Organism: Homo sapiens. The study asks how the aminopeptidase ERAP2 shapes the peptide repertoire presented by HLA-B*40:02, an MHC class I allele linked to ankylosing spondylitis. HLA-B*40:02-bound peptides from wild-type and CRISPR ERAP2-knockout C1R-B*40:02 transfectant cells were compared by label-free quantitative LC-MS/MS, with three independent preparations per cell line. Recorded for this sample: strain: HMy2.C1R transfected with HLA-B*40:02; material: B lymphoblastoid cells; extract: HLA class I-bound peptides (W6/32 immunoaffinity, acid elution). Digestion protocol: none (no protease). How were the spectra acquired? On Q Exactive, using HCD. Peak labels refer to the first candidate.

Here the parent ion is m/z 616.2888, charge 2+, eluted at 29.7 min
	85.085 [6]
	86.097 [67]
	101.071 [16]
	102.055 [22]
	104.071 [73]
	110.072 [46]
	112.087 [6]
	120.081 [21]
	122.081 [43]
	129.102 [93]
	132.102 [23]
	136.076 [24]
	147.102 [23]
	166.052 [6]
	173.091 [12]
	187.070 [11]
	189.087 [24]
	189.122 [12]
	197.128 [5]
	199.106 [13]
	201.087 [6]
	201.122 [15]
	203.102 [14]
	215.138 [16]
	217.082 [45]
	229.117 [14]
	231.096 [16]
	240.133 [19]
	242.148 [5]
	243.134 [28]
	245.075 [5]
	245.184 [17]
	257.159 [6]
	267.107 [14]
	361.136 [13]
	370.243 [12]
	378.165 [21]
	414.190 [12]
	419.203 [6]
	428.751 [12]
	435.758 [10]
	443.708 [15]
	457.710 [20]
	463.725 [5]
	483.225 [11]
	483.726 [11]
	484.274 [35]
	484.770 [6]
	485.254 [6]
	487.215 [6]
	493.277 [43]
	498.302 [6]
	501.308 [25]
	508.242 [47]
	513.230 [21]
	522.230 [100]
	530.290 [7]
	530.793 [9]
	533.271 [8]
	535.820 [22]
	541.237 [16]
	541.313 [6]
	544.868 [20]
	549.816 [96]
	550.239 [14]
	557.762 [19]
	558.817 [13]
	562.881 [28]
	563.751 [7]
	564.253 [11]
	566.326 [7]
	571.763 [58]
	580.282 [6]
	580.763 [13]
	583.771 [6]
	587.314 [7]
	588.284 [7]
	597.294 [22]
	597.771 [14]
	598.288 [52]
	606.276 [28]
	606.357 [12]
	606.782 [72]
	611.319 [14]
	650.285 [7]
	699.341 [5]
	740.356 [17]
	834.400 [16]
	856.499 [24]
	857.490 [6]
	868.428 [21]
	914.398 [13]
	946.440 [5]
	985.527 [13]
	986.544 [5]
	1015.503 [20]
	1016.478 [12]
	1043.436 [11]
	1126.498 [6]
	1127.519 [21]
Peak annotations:
ion	m/z
y2	189.122
y5	611.319
y6	740.356
y7	868.428
y8	1015.503
y8(2+)	508.242
b2	217.082
b7	914.398
b7(2+)	457.710
b8	1043.436
b8(2+)	522.230
b9(2+)	571.763
y9-NH3	1127.519
y9-NH3(2+)	564.253
b8-H2O(2+)	513.230
a2	189.087
imm(Q)	101.071
imm(E)	102.055
imm(H)	110.072
imm(R-NH3)	112.087
imm(F)	120.081
Candidate peptides:
* SEFQERHEVA, 99%
Theoretical neutral mass: 1230.5629 Da
Matched intensity: 28%
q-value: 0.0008
Taxon: Homo sapiens
Order not fixed by the main ion series: S1-E2, R6-H7